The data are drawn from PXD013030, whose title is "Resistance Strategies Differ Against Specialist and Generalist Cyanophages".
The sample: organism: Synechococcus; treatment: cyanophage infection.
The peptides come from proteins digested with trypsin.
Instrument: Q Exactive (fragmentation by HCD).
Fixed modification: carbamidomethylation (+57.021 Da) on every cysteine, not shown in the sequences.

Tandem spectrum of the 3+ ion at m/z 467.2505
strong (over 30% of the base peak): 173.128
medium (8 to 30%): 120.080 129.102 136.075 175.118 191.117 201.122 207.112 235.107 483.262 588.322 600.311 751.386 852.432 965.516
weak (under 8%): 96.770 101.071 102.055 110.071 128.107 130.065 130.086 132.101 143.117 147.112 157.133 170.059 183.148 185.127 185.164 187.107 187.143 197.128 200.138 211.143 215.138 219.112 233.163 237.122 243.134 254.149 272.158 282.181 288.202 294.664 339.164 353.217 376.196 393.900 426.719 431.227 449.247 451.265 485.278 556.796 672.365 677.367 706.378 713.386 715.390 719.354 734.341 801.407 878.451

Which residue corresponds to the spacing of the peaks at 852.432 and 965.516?
Gap: 113.084 | Match: leucine or isoleucine (L/I) | Residue mass: 113.084

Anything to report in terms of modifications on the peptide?
No modifications to list.

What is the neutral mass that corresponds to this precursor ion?
Computed: 1398.730 Da. Method: (m/z − 1.00728) × 3.

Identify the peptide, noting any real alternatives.
1) SISFITYHYIR (99%)

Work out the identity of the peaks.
[(175.12, "y(1)"), (288.20, "y(2)"), (451.27, "y(3)"), (588.32, "y(4)"), (294.66, "y(4)++"), (751.39, "y(5)"), (376.20, "y(5)++"), (852.43, "y(6)"), (426.72, "y(6)++"), (965.52, "y(7)"), (483.26, "y(7)++"), (556.80, "y(8)++"), (600.31, "y(9)++"), (201.12, "b(2)"), (173.13, "a(2)"), (187.14, "internal IT-CO"), (197.13, "internal IT-H2O"), (207.11, "internal SF-CO"), (215.14, "internal IT"), (235.11, "internal SF"), (110.07, "Imm-H"), (120.08, "Imm-F"), (136.08, "Imm-Y")]

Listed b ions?
b2.

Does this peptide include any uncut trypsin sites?
Missed cleavages: none.

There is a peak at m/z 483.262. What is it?
Ion: y(7)++. m/z: 483.262. Corresponds to the last 7 residues (ITYHYIR), charge 2+.